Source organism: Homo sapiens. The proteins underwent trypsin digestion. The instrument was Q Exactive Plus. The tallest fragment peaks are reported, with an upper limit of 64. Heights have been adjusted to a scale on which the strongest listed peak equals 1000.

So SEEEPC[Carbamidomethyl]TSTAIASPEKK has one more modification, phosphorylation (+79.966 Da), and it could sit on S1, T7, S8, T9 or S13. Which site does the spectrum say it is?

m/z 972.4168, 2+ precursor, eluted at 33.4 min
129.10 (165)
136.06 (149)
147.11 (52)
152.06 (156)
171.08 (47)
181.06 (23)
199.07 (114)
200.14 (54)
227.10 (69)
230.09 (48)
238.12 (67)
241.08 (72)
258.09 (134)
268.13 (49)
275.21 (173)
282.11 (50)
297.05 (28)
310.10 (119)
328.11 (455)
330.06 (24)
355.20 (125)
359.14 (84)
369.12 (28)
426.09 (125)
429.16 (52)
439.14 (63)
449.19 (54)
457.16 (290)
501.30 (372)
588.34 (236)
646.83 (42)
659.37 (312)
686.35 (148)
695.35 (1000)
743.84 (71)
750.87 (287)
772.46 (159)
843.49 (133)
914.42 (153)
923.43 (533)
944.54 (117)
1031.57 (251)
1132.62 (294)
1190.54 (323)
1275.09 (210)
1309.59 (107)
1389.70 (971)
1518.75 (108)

A fit to y13 2+ at 695.35, y11 at 1132.62 and y13 at 1389.70 is obtained with S1 and not with T7. S1, not S8, is consistent with y13 2+ at 695.35, y11 at 1132.62 and y13 at 1389.70. Compatible with y13 2+ at 695.35, y11 at 1132.62 and y13 at 1389.70: S1. Not compatible: T9. S1 bears the modification, and the peptide is S[Phospho]EEEPC[Carbamidomethyl]TSTAIASPEKK.

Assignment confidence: 0.99
Assignments: 147.11 = y1, 275.21 = y2, 501.30 = y4, 588.34 = y5, 659.37 = y6, 772.46 = y7, 843.49 = y8, 944.54 = y9, 1031.57 = y10, 1132.62 = y11, 646.83 = y12 2+, 1389.70 = y13, 695.35 = y13 2+, 1518.75 = y14, 297.05 = b2, 426.09 = b3, 129.10 = y1-H2O, 686.35 = y13-H2O 2+, 750.87 = y14-H2O 2+, 199.07 = b2-H3PO4, 328.11 = b3-H3PO4, 457.16 = b4-H3PO4, 923.43 = p-H3PO4 2+, 227.10 = EP internal, 230.09 = PC[Carbamidomethyl]-CO internal, 258.09 = PC[Carbamidomethyl] internal, 355.20 = PEK internal, 359.14 = PC[Carbamidomethyl]T internal